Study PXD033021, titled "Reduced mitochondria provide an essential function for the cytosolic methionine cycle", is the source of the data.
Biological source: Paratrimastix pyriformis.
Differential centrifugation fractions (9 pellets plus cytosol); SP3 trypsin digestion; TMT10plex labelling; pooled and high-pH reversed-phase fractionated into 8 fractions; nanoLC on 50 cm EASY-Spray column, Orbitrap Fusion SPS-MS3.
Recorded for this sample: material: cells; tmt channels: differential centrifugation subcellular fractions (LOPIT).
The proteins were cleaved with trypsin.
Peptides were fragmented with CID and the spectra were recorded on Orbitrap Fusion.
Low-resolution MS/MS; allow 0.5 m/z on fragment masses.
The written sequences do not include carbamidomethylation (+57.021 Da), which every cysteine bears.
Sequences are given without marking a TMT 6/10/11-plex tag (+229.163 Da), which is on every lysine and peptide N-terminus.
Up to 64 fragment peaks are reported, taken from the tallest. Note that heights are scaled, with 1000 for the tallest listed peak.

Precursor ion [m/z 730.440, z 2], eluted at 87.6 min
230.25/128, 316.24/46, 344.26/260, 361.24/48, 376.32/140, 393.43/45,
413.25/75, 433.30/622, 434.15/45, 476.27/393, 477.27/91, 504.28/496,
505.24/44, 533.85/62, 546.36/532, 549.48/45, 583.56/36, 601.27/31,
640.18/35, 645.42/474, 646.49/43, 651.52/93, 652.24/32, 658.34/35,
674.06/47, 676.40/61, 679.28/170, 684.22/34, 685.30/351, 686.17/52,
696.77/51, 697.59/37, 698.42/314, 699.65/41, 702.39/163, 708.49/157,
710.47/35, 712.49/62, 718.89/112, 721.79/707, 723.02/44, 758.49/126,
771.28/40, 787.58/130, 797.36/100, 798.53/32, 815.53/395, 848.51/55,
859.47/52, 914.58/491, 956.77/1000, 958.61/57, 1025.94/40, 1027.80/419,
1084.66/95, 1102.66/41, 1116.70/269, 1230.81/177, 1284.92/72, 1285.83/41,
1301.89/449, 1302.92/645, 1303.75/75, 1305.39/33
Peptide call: NCPTIVIGK
ID confidence: 99%
Modified residues: only the fixed ones
Theoretical neutral mass: 1458.8634 Da
Matched intensity: 59%
Backbone bonds with an ion: 8 of 8
Measured neutral mass: 1458.865 Da
Peak assignments: 376.32 y1, 433.30 y2, 546.36 y3, 645.42 y4, 758.49 y5, 859.47 y6, 956.77 y7, 1116.70 y8, 344.26 b1, 504.28 b2, 601.27 b3, 702.39 b4, 815.53 b5, 914.58 b6, 1084.66 b8, 797.36 b5-H2O, 316.24 a1, 476.27 a2, 721.79 precursor-H2O^2, 434.15 y2 M+1, 505.24 b2 M+1, 646.49 y4 M+1